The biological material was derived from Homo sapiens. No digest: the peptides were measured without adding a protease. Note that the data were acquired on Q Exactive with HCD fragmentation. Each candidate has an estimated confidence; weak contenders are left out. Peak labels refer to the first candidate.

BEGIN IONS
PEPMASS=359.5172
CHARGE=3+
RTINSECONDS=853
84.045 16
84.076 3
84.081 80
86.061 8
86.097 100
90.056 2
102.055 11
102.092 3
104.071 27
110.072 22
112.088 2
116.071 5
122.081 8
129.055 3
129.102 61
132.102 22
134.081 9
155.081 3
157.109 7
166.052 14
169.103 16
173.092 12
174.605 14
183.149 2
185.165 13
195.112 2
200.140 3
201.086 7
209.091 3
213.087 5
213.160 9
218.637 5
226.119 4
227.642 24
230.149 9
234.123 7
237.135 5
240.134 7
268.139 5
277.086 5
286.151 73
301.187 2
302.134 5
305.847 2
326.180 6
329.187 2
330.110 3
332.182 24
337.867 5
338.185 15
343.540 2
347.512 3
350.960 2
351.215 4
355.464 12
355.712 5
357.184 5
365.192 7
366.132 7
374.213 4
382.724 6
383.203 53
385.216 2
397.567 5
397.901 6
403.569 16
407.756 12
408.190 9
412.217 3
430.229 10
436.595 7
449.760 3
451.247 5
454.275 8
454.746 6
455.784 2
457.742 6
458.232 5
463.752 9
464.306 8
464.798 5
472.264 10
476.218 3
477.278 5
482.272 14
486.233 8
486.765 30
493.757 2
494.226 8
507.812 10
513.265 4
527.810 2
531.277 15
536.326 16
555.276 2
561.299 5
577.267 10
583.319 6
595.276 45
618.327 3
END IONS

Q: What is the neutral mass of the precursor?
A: By the relation M = (m/z − 1.00728) × 3, M is 1075.530 Da.

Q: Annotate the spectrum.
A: y1 +M[Oxidation] (166.052); y3 +AE (366.132); y4 +K (494.226); y5 +T (595.276); b2 +RE (286.151); b3 +P (383.203); b4 +V (482.272); b5 +T (583.319); y2-18 (277.086); y3-64 (302.134); y4-64 (430.229); y4-18 (476.218); y5-64 (531.277); y5-18 (577.267); b2-18 (268.139); b3-18 (365.192); b7-18^2+ (382.724); a4 (454.275); precursor-64^3+ (338.185); internal TKA (301.187); immonium E-18 (84.045); immonium K-17 (84.081); immonium E (102.055); immonium R-17 (112.088)

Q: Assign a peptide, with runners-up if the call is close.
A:
1. REPVTKAEM[Oxidation]	0.99

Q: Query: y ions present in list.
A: y1, y3, y4 and y5.

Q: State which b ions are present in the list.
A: b2, b3, b4 and b5.

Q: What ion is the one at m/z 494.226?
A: m/z 494.226 = y4; the last 4 residues (KAEM), charge 1+.

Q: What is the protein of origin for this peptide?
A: Melanoma-associated antigen 1 (MAGEA1, P43355), residues 120 to 128; the same sequence is also encoded elsewhere (other genes: 3).